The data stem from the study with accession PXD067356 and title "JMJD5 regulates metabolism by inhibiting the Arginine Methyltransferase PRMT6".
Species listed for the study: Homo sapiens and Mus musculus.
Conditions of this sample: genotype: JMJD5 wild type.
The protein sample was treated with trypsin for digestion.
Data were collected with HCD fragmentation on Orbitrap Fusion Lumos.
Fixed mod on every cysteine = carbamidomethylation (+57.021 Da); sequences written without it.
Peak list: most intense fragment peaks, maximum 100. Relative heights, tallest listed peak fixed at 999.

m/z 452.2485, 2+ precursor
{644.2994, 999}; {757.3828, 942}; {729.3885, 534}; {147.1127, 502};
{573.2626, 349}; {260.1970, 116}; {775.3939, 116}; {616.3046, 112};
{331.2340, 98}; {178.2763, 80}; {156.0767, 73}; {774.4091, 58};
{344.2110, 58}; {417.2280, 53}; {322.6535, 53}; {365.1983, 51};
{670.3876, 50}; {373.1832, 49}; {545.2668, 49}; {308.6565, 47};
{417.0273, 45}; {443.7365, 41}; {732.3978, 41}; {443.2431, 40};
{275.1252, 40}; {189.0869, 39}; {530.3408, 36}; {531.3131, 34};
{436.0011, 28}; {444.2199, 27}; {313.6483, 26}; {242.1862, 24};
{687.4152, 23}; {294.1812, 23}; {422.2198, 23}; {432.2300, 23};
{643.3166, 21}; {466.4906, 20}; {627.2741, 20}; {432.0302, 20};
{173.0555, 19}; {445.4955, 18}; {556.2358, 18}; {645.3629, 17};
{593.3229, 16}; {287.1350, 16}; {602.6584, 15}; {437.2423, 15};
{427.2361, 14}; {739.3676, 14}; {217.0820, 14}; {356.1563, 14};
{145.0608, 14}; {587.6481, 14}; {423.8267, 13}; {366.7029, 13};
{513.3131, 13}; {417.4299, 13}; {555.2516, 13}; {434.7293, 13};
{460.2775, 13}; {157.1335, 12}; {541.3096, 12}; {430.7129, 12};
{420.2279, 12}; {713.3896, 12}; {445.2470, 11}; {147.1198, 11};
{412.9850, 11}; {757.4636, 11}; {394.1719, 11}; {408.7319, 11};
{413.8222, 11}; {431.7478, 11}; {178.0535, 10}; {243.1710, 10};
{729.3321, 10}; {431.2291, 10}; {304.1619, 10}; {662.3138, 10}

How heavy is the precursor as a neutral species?
That works out to 902.482 Da: (m/z − 1.00728) × 2.

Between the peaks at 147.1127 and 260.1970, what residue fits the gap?
Between the peaks lies a gap of 113.0843, matching leucine or isoleucine (L/I), for which the residue mass is 113.0841.

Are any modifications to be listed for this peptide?
No, none.

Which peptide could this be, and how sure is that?
SERAEALK
Certainty: very high

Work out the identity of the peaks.
y1+: 147.1127
a2+: 189.0869
b2+: 217.0820
y2-H2O+: 242.1862
y2-NH3+: 243.1710
y2+: 260.1970
b5++: 287.1350
b6-H2O++: 313.6483
b6++: 322.6535
y3+: 331.2340
y6++: 344.2110
b3-NH3+: 356.1563
b3+: 373.1832
y7++: 408.7319
precursor-H2O++: 443.2431
precursor-NH3++: 443.7365
b4+: 444.2199
y4+: 460.2775
y5+: 531.3131
a5+: 545.2668
b5-H2O+: 555.2516
b5-NH3+: 556.2358
b5+: 573.2626
a6+: 616.3046
b6-NH3+: 627.2741
b6+: 644.2994
y6-NH3+: 670.3876
y6+: 687.4152
a7+: 729.3885
b7-H2O+: 739.3676
b7+: 757.3828

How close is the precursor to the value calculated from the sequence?
Error in ppm: +0.3 (calculated m/z 452.2483).

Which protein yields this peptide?
Nipped-B-like protein (NIPBL, Q6KC79, Homo sapiens), residues 795 to 802 (not unique: other genes encoding it, 1).

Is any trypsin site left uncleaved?
Missed sites: 1, after R3.

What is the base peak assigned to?
At m/z 644.2994: b6+, corresponding to the first 6 residues (SERAEA), charge 1+.